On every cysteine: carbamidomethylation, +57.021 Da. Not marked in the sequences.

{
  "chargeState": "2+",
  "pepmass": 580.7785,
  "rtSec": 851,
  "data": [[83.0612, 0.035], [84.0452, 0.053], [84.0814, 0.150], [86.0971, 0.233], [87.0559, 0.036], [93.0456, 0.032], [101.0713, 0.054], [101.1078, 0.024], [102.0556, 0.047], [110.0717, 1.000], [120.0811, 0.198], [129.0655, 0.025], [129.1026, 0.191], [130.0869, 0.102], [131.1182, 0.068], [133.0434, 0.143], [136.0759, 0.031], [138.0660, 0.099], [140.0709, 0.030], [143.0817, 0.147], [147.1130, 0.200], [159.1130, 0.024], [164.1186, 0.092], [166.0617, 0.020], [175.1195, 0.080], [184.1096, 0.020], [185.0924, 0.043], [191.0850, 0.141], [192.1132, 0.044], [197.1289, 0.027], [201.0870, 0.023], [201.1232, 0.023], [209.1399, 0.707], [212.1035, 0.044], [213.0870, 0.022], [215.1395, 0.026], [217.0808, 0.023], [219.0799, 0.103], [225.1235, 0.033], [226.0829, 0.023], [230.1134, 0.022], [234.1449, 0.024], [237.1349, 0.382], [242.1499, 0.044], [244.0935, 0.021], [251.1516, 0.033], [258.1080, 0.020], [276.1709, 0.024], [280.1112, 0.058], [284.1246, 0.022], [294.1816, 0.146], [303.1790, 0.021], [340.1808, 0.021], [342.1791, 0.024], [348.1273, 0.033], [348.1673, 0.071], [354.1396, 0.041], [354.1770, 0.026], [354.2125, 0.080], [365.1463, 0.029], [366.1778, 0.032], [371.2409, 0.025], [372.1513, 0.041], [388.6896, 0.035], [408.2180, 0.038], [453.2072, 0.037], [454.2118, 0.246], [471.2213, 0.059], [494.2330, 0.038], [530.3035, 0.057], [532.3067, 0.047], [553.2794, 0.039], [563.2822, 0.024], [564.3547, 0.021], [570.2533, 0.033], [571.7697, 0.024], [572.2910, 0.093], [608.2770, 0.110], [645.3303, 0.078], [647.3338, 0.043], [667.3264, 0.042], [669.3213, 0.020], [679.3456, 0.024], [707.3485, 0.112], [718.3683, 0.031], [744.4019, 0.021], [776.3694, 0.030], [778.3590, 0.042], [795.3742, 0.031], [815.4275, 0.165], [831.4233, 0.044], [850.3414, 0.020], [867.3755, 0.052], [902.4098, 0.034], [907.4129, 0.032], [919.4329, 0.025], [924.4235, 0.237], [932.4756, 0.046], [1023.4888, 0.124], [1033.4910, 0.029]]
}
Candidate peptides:
* HVEQNVCFK (prob. 99%)
Mods: only the fixed ones
Calculated monoisotopic mass: 1159.5444 Da
Mass error: -1.7 ppm
Share of listed intensity explained: 63%
Bond coverage: 8 of 8
Order not fixed by the main ion series: none
Assignments: {"84.05": "imm. E-H2O", "84.08": "imm. K-NH3", "87.06": "imm. N", "101.07": "imm. Q", "101.11": "imm. K", "102.06": "imm. E", "110.07": "imm. H", "120.08": "imm. F", "129.10": "y1-H2O", "130.09": "y1-NH3", "133.04": "imm. C(cam)", "147.11": "y1", "209.14": "a2", "230.11": "internal EQ-CO", "237.13": "b2", "258.11": "internal EQ", "276.17": "y2-H2O", "294.18": "y2", "342.18": "internal QNV", "348.17": "b3-H2O", "354.14": "internal EQN-H2O", "354.18": "b6++", "366.18": "b3", "372.15": "internal EQN", "454.21": "y3", "471.22": "internal VEQN", "494.23": "b4", "553.28": "y4", "571.77": "precursor-H2O++", "608.28": "b5", "667.33": "y5", "707.35": "b6", "778.36": "y6-NH3", "795.37": "y6", "850.34": "b7-NH3", "867.38": "b7", "924.42": "y7", "1023.49": "y8"}

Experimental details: enzyme=trypsin. Fragmentation method: HCD.